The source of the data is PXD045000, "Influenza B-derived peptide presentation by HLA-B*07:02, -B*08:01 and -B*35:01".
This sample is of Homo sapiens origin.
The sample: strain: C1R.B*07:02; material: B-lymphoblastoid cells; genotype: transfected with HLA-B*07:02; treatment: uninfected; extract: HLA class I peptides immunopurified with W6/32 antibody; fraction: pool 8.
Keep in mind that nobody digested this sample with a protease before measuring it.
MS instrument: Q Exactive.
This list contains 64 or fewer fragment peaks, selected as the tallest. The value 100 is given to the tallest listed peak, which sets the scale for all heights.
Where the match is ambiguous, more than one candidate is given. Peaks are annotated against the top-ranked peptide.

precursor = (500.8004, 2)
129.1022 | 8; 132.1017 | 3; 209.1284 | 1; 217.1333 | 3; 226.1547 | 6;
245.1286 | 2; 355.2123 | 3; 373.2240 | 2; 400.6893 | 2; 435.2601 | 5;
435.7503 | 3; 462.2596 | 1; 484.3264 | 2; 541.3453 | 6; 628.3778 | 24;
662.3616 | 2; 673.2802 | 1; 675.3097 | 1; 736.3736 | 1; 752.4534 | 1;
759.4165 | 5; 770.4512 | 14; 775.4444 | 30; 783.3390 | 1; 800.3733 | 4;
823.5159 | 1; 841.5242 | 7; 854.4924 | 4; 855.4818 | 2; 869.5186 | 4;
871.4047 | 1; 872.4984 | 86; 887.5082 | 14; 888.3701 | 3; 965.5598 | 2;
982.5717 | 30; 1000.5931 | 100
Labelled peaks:
y1	132.1017
y4	484.3264
y5	541.3453
y6	628.3778
y7	775.4444
y8	872.4984
b2	226.1547
b3	373.2240
y8-H2O	854.4924
b2-NH3	209.1284
b3-H2O	355.2123
prec	1000.5931
PF-CO internal	217.1333
PF internal	245.1286
Leading candidate: KPFSGPVRL (99%)
Mods: none
Monoisotopic mass: 999.5866 Da
Explained intensity: 70%
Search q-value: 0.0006
From protein: Oxysterol-binding protein-related protein 3 (OSBPL3, Q9H4L5)
Protein positions: 293-301
Species: Homo sapiens
Neutral mass: 999.586 Da
Residues the ladder does not order: P6-R8